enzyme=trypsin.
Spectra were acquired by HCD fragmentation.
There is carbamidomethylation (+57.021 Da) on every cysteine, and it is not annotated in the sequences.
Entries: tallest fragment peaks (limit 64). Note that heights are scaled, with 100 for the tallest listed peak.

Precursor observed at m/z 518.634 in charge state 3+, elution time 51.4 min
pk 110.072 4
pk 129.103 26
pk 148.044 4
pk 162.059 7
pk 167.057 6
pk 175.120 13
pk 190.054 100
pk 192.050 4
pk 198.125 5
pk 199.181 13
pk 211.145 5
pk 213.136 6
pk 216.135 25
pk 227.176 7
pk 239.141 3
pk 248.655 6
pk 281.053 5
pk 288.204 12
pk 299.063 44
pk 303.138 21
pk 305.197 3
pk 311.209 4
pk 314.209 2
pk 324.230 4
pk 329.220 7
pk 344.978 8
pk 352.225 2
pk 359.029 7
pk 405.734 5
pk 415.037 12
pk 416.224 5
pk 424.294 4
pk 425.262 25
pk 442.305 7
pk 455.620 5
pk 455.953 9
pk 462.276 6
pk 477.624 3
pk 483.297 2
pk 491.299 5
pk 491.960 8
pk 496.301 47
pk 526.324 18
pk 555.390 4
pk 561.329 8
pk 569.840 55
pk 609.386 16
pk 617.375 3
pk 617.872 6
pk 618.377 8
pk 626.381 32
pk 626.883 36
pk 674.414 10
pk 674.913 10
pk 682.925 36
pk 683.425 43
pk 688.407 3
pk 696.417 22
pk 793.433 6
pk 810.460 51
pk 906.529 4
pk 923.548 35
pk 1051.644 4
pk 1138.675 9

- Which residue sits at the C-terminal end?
  R, that is, arginine.

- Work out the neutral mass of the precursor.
  Evaluating 3 × (m/z − 1.00728) gives 1552.880 Da.

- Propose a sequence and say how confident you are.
  - [+42.0106]-M[+15.9949]LLSKINSLAHLR (confidence 0.99)

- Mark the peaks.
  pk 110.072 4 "immonium H"
pk 129.103 26 "?"
pk 148.044 4 "?"
pk 162.059 7 "a(1)"
pk 167.057 6 "?"
pk 175.120 13 "y(1)"
pk 190.054 100 "b(1)"
pk 192.050 4 "?"
pk 198.125 5 "int(SK-H2O)"
pk 199.181 13 "int(LL-CO)"
pk 211.145 5 "?"
pk 213.136 6 "y(3)^2"
pk 216.135 25 "int(SK)"
pk 227.176 7 "int(LL)"
pk 239.141 3 "b(2)-CH4SO"
pk 248.655 6 "y(4)^2"
pk 281.053 5 "?"
pk 288.204 12 "y(2)"
pk 299.063 44 "?"
pk 303.138 21 "b(2)"
pk 305.197 3 "y(5)^2"
pk 311.209 4 "int(LSK-H2O)"
pk 314.209 2 "int(LLS)"
pk 324.230 4 "?"
pk 329.220 7 "int(LSK)"
pk 344.978 8 "?"
pk 352.225 2 "b(3)-CH4SO"
pk 359.029 7 "?"
pk 405.734 5 "y(7)^2"
pk 415.037 12 "?"
pk 416.224 5 "b(3)"
pk 424.294 4 "?"
pk 425.262 25 "y(3)"
pk 442.305 7 "int(LLSK)"
pk 455.620 5 "y(12)^3"
pk 455.953 9 "?"
pk 462.276 6 "y(8)^2"
pk 477.624 3 "?"
pk 483.297 2 "?"
pk 491.299 5 "?"
pk 491.960 8 "?"
pk 496.301 47 "y(4)"
pk 526.324 18 "y(9)^2"
pk 555.390 4 "?"
pk 561.329 8 "y(10)-NH3^2"
pk 569.840 55 "y(10)^2"
pk 609.386 16 "y(5)"
pk 617.375 3 "y(11)-H2O^2"
pk 617.872 6 "y(11)-NH3^2"
pk 618.377 8 "y(11)-NH3^2 13C"
pk 626.381 32 "y(11)^2"
pk 626.883 36 "y(11)^2 13C"
pk 674.414 10 "y(12)-NH3^2"
pk 674.913 10 "y(12)-NH3^2 13C"
pk 682.925 36 "y(12)^2"
pk 683.425 43 "y(12)^2 13C"
pk 688.407 3 "?"
pk 696.417 22 "y(6)"
pk 793.433 6 "y(7)-NH3"
pk 810.460 51 "y(7)"
pk 906.529 4 "?"
pk 923.548 35 "y(8)"
pk 1051.644 4 "y(9)"
pk 1138.675 9 "y(10)"